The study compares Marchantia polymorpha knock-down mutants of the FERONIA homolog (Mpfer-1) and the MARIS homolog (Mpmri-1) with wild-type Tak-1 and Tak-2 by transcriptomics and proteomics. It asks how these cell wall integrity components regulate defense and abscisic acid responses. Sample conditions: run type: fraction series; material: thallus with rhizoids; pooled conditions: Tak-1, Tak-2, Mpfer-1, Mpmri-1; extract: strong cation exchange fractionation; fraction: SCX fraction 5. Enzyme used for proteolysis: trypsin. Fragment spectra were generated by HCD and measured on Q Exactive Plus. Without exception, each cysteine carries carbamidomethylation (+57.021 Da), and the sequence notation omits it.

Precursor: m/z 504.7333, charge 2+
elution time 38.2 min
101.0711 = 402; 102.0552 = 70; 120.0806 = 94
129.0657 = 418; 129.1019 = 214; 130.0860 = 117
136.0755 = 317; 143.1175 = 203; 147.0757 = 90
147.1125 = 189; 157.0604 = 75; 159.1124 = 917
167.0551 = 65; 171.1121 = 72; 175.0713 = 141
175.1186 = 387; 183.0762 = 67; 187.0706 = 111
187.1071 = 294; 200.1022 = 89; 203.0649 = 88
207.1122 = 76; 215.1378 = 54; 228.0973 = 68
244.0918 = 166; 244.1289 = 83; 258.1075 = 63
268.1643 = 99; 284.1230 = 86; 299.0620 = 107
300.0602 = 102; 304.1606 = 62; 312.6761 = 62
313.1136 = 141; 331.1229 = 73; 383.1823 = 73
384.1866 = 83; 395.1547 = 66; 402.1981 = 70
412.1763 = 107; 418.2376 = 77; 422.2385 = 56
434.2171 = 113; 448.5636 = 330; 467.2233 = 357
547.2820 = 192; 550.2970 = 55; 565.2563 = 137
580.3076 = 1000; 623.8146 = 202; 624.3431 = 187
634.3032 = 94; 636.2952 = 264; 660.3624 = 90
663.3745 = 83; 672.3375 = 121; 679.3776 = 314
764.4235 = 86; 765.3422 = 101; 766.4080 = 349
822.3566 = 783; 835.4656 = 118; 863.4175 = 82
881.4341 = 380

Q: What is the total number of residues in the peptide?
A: 10 residues.

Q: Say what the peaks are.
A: 102.0552 immonium E; 159.1124 a2; 175.1186 y1; 187.1071 b2; 244.1289 b3; 258.1075 int GEA; 434.2171 y4; 565.2563 y5; 636.2952 y6; 765.3422 y7; 822.3566 y8

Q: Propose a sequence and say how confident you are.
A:
- SVGEAMAMGR | almost certain, 99%
Likely co-fragmented peptide: GADSVIYER, 2+, precursor 505.25. Ions: 129.0657 b2; 244.0918 b3; 304.1606 y2; 331.1229 b4; 467.2233 y3; 580.3076 y4; 679.3776 y5; 766.4080 y6; 881.4341 y7